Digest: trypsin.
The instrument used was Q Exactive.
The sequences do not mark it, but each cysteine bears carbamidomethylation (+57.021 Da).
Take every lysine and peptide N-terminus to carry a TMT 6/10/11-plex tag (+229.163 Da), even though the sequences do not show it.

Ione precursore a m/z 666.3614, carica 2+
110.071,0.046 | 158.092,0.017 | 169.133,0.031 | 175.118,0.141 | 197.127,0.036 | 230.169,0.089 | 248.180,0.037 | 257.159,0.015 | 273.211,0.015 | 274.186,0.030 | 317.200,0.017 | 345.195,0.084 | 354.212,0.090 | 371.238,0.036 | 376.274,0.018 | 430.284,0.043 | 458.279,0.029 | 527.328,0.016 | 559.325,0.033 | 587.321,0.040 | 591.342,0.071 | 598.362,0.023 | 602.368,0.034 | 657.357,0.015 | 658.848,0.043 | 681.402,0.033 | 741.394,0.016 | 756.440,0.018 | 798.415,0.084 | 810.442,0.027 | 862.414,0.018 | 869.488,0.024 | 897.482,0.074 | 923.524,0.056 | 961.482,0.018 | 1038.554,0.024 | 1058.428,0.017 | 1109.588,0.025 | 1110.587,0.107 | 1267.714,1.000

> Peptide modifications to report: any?
Yes. Modification entry: oxidation on M4.

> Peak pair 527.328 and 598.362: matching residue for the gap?
For a gap of 71.034, the match is alanine (A), with residue mass 71.037.

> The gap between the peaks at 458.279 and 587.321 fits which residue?
The gap is 129.042, which matches glutamate (E), residue mass 129.043.

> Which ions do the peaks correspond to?
175.118  y1 +R
274.186  y2 +V
371.238  y3 +P
527.328  y5 +GV
598.362  y6 +A
345.195  b1 +D
458.279  b2 +I
587.321  b3 +E
862.414  b6 +M(+15.99)AG
961.482  b7 +V
158.092  y1-NH3
257.159  y2-NH3
354.212  y3-NH3
681.402  y7-CH4SO
810.442  y8-CH4SO
923.524  y9-CH4SO
741.394  b5-CH4SO
798.415  b6-CH4SO
897.482  b7-CH4SO
317.200  a1
430.284  a2
559.325  a3
657.357  precursor-H2O++
230.169  intact tag

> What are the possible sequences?
DIEM(+15.99)AGVPVR, firm